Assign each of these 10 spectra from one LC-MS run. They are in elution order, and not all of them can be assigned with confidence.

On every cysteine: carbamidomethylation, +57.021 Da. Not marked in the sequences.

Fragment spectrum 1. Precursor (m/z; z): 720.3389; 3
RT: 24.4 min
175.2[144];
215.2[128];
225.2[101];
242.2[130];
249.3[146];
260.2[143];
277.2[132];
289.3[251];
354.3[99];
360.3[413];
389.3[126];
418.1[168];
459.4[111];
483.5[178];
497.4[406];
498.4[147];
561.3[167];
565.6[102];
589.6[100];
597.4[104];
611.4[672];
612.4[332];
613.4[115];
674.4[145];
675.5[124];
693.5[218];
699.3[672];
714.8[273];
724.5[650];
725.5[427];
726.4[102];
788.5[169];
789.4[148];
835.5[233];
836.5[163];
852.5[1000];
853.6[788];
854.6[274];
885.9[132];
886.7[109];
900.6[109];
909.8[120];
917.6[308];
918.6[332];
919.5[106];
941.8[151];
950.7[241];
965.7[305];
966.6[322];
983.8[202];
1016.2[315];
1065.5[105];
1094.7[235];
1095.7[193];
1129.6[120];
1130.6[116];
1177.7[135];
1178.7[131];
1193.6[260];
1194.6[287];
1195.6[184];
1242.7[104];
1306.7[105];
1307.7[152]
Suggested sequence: KMEGDLNEM[+15.9949]EIQLNHANR isolated at M+1, outside chance, 35%; alternatively KMEGDLNEM[+15.9949]EIQ[+0.9840]LNHANR, outside chance, 20%; alternatively KMEGDLNEM[+15.9949]EIQLN[+0.9840]HANR, outside chance, 15%; alternatively KMEGDLN[+0.9840]EM[+15.9949]EIQLNHANR, outside chance, 15%
Identified fragments (best match): 175.2 = y1 | 242.2 = b2-H2O | 249.3 = y4^2 | 260.2 = b2 | 289.3 = y2 | 360.3 = y3 | 389.3 = b3 | 459.4 = b8^2 | 483.5 = y8^2 | 497.4 = y4 | 498.4 = y4+i | 561.3 = b5 | 597.4 = b10^2 | 611.4 = y5 | 612.4 = y5+i | 674.4 = b6 | 724.5 = y6 | 788.5 = b7 | 835.5 = y7-NH3 | 852.5 = y7 | 885.9 = y15^2 | 917.6 = b8 | 965.7 = y8 | 1094.7 = y9 | 1095.7 = y9+i | 1193.6 = b10 | 1306.7 = b11

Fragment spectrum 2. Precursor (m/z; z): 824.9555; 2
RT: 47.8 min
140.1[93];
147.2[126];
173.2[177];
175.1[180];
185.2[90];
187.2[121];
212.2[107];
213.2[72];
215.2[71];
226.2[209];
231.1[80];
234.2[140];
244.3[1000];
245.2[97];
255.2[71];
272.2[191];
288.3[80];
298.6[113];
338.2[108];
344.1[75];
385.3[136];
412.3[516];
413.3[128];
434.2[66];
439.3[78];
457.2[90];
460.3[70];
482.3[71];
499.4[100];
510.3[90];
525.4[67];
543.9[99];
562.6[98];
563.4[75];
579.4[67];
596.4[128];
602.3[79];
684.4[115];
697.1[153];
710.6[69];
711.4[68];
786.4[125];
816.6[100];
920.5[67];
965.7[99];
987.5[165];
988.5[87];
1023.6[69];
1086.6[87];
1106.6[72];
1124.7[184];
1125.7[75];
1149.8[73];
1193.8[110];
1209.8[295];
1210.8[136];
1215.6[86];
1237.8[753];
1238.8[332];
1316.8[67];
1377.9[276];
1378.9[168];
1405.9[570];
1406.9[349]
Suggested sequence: [+27.9949]-LDVTARPNQTLPAPK, favoured, 80%
Identified fragments: 147.2 = y1 | 226.2 = y2-H2O | 244.3 = y2 | 338.2 = b3-H2O | 412.3 = y4 | 413.3 = y4+i | 439.3 = b4-H2O | 457.2 = b4 | 510.3 = b5-H2O | 525.4 = y5 | 684.4 = b6 | 697.1 = y13^2 | 965.7 = y9 | 1023.6 = b9 | 1106.6 = b10-H2O | 1124.7 = b10 | 1125.7 = b10+i | 1209.8 = a11 | 1237.8 = b11 | 1238.8 = b11+i | 1316.8 = b12-H2O | 1377.9 = a13 | 1405.9 = b13 | 1406.9 = b13+i

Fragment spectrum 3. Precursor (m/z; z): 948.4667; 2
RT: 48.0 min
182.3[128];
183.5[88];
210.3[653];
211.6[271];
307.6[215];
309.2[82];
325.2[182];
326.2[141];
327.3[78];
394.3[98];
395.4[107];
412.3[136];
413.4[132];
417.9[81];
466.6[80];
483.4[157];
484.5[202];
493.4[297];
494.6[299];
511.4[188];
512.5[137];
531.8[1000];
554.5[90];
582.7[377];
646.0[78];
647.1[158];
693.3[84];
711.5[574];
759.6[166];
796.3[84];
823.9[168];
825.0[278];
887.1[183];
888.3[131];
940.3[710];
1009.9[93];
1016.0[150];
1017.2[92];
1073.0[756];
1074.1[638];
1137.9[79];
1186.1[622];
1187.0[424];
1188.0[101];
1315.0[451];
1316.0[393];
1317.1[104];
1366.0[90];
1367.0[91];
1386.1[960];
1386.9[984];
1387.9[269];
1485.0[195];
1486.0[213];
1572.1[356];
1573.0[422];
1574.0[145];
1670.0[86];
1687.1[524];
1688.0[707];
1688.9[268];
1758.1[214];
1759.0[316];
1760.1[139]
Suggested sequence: unassigned

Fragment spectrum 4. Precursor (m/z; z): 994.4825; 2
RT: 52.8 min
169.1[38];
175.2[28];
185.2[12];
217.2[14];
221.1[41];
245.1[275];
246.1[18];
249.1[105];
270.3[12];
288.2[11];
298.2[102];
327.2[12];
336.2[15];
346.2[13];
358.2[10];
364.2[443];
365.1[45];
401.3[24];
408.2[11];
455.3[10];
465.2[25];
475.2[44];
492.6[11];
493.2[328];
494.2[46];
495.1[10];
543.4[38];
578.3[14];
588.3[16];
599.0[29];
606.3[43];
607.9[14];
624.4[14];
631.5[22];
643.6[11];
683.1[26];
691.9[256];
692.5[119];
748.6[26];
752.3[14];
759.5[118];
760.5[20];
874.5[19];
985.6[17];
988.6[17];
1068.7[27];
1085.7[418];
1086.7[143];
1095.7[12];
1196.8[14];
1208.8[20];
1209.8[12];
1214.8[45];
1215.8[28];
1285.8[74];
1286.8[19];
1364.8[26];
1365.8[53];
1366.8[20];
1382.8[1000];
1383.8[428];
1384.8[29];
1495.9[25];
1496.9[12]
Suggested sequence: [+27.9949]-GYDEIPAEPNDKTEILR, probable, 85%
Identified fragments: 175.2 = y1 | 221.1 = a2 | 249.1 = b2 | 288.2 = y2 | 346.2 = b3-H2O | 364.2 = b3 | 365.1 = b3+i | 401.3 = y3 | 465.2 = a4 | 475.2 = b4-H2O | 493.2 = b4 | 494.2 = b4+i | 543.4 = y9^2 | 588.3 = b5-H2O | 599.0 = y10-H2O^2 | 606.3 = b5 | 631.5 = y5 | 683.1 = y12-H2O^2 | 691.9 = y12^2 | 748.6 = y13^2 | 759.5 = y6 | 760.5 = y6+i | 874.5 = y7 | 1068.7 = y9-NH3 | 1085.7 = y9 | 1086.7 = y9+i | 1214.8 = y10 | 1215.8 = y10+i | 1285.8 = y11 | 1286.8 = y11+i | 1364.8 = y12-H2O | 1365.8 = y12-NH3 | 1366.8 = y12-NH3+i | 1382.8 = y12 | 1383.8 = y12+i | 1495.9 = y13 | 1496.9 = y13+i

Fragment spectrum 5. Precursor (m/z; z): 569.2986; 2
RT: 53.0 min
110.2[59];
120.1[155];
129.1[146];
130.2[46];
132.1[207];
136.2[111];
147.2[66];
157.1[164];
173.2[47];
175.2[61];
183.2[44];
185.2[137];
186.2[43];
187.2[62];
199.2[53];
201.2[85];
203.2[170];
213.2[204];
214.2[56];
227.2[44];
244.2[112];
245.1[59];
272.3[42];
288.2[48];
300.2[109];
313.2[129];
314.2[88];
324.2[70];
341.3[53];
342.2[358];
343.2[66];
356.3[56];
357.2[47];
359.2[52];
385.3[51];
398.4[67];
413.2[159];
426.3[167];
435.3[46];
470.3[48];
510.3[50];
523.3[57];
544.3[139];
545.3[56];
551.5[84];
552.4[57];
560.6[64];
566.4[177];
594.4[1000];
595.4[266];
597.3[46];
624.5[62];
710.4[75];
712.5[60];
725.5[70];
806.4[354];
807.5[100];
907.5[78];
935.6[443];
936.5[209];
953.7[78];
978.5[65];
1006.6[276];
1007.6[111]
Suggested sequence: [+27.9949]-QRLPAPDEAI, probable, 90%
Identified fragments: 129.1 = a1 | 132.1 = y1 | 157.1 = b1 | 185.2 = y2-H2O | 203.2 = y2 | 313.2 = b2 | 398.4 = a3 | 426.3 = b3 | 523.3 = b4 | 544.3 = y5 | 545.3 = y5+i | 566.4 = a5 | 594.4 = b5 | 595.4 = b5+i | 597.3 = y6-H2O | 712.5 = y7 | 806.4 = b7 | 907.5 = a8 | 935.6 = b8 | 936.5 = b8+i | 978.5 = a9 | 1006.6 = b9 | 1007.6 = b9+i

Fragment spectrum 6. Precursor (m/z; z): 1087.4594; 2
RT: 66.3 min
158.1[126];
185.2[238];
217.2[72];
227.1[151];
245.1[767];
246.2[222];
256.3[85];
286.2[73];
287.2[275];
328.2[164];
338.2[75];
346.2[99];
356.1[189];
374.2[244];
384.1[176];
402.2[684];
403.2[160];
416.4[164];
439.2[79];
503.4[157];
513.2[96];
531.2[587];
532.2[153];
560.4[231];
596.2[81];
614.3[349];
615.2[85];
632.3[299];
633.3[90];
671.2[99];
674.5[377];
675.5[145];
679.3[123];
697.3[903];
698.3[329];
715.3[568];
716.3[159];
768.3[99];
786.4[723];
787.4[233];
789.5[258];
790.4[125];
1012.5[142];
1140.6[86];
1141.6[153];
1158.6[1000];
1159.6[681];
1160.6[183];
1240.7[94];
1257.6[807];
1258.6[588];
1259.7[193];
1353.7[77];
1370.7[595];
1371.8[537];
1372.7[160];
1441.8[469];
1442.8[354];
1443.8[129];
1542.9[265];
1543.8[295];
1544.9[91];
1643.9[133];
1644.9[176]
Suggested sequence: not identified

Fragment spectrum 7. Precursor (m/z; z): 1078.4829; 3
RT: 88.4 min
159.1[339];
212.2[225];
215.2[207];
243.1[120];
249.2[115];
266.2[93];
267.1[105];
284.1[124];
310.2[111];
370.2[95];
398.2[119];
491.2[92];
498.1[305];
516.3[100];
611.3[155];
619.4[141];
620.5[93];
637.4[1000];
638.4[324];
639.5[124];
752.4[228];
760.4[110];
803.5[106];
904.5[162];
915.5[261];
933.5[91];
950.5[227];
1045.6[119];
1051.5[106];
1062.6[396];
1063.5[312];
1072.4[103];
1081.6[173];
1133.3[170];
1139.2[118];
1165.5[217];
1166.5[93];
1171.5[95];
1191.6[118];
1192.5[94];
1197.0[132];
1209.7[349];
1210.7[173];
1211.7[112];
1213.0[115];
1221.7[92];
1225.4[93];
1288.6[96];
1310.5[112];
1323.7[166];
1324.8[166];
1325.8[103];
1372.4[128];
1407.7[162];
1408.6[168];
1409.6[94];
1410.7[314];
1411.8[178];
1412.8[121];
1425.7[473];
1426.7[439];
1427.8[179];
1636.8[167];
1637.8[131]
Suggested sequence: ELFEFHFMQTDPNWSNFFYDPQQHK isolated at M+1, probable, 95%
Identified fragments: 159.1 = imm W | 215.2 = a2 | 243.1 = b2 | 266.2 = y2-H2O | 267.1 = y2-NH3 | 284.1 = y2 | 619.4 = y5-H2O | 637.4 = y5 | 638.4 = y5+i | 752.4 = y6 | 803.5 = b6 | 904.5 = y14^2 | 915.5 = y7 | 950.5 = b7 | 1045.6 = y8-NH3 | 1062.6 = y8 | 1063.5 = y8+i | 1072.4 = precursor-H2O^3 | 1081.6 = b8 | 1191.6 = b9-H2O or y9-H2O | 1209.7 = y9 or b9 | 1310.5 = b10 | 1323.7 = y10 | 1324.8 = y10+i | 1407.7 = b11-H2O | 1408.6 = b11-NH3 | 1409.6 = b11-NH3+i | 1410.7 = y11 | 1411.8 = y11+i | 1425.7 = b11 | 1426.7 = b11+i | 1636.8 = b13 | 1637.8 = b13+i

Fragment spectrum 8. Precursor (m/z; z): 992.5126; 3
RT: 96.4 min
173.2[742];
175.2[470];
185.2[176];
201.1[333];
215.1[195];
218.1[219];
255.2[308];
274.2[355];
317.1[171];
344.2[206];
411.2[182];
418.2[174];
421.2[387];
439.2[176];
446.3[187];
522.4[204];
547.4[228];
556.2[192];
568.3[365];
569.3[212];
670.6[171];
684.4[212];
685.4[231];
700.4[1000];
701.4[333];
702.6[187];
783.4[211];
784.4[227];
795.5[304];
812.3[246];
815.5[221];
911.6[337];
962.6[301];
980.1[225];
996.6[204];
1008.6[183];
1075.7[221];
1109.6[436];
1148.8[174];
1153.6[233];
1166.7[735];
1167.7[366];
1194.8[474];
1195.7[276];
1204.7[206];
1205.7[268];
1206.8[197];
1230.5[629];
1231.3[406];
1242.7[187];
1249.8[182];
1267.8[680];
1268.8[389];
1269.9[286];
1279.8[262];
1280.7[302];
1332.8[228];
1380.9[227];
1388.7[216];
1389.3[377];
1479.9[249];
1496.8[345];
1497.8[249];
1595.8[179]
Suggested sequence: [+27.9949]-EPPSFVQKPDPMDVLTGTNVTFTSIVK, favoured, 75%
Identified fragments: 255.2 = b2 | 274.2 = y5^2 | 421.2 = b4-H2O | 439.2 = b4 | 446.3 = y4 | 547.4 = y5 | 568.3 = b5-H2O | 685.4 = b6 | 795.5 = y7 | 1008.6 = y9 | 1109.6 = y10 | 1153.6 = b10 | 1166.7 = y11 | 1167.7 = y11+i | 1249.8 = y12-H2O | 1267.8 = y12 | 1268.8 = y12+i | 1380.9 = y13 | 1479.9 = y14 | 1496.8 = b13 | 1497.8 = b13+i | 1595.8 = b14

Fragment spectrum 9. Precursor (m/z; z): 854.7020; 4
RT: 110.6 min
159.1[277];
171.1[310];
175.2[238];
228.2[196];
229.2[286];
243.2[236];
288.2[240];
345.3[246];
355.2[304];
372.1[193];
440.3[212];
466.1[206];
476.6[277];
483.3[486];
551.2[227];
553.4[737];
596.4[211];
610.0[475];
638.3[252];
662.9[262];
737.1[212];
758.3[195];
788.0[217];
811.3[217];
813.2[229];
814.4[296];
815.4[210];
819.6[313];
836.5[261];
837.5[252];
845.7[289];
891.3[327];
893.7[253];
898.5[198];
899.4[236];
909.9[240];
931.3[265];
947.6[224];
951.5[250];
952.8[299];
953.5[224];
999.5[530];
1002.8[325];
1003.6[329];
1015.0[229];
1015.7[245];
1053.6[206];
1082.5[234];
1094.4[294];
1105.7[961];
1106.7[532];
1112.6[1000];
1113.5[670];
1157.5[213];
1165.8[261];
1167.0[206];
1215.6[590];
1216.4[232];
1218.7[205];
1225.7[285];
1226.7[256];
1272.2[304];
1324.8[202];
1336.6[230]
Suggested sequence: GLSDGEWQLVLNVWGKVEADIPGHGQEVLIR isolated at M+1, uncertain, 50%; alternatively GLSDGEWQLVLN[+0.9840]VWGKVEADIPGHGQEVLIR, outside chance, 20%; alternatively GLSDGEWQLVLNVWGKVEADIPGHGQ[+0.9840]EVLIR, outside chance, 10%
Identified fragments (best match): 159.1 = imm W | 171.1 = b2 | 175.2 = y1 | 288.2 = y2 | 355.2 = b4-H2O | 553.4 = y10^2 | 610.0 = y11^2 | 814.4 = y7 | 909.9 = y17^2 | 951.5 = y8 | 1002.8 = y18^2 | 1015.0 = y27^3 | 1053.6 = y28^3 | 1082.5 = y29^3 | 1105.7 = y10 | 1106.7 = y10+i | 1165.8 = y21^2 | 1215.6 = y22^2 | 1218.7 = y11

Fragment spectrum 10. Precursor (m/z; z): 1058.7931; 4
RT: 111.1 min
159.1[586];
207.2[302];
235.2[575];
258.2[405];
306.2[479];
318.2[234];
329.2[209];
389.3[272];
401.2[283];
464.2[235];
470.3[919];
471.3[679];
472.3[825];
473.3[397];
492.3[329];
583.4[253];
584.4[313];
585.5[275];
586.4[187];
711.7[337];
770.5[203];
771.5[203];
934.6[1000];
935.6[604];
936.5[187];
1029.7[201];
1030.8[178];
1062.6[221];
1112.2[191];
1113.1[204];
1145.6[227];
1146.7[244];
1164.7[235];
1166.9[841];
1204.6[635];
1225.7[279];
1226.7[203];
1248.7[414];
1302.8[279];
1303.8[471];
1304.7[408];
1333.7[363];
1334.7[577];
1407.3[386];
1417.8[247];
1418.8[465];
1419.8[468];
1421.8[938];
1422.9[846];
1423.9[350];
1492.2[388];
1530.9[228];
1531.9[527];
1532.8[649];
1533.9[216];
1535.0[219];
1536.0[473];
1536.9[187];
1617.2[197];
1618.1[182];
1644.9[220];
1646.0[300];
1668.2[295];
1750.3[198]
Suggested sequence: unassigned

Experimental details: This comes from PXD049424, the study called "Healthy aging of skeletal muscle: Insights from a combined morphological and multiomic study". The origin of the sample is Homo sapiens. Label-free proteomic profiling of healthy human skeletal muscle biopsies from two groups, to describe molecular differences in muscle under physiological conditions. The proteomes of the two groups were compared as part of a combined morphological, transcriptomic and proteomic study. Cryosections lysed in SDS buffer with sonication, reduced (TCEP), alkylated (IAA), S-Trap trypsin digestion; nano-LC C18 120 min gradient, DIA acquisition on Orbitrap with iRT standards; MaxQuant library-based LFQ. Recorded for this sample: material: skeletal muscle biopsy; clinical group: healthy (no neuromuscular disorder); extract: whole tissue protein lysate, tryptic digest. Enzymatic digestion was performed using trypsin. MS2 spectra: HCD, acquired on Orbitrap Fusion Lumos. Fragments were measured at unit resolution, so match them within 0.5 m/z.